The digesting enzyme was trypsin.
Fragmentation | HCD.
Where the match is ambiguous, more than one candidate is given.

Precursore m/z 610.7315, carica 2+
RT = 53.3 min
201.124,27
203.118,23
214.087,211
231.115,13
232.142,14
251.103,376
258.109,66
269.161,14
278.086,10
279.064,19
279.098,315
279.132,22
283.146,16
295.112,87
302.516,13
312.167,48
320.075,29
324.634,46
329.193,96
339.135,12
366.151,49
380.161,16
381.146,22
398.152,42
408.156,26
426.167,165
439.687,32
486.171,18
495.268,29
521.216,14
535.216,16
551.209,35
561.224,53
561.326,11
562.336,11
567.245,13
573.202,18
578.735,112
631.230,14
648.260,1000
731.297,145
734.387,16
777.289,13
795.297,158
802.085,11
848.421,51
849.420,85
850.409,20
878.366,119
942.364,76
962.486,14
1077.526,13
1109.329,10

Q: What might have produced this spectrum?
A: DYFM[+15.9949]PC[+119.0041]PGR
Confidence in the match: high

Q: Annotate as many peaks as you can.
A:
232.14,y2+
251.10,a2+
279.10,b2+
295.11,internal FM[+15.9949]
312.17,y3-NH3+
320.08,internal PC[+119.0041]
324.63,y5++
329.19,y3+
366.15,y6-CH4SO++
398.15,y6++
408.16,b3-H2O+
426.17,b3+
551.21,y4+
573.20,b4+
578.74,precursor-CH4SO++
631.23,y5-NH3+
648.26,y5+
731.30,y6-CH4SO+
795.30,y6+
878.37,y7-CH4SO+
942.36,y7+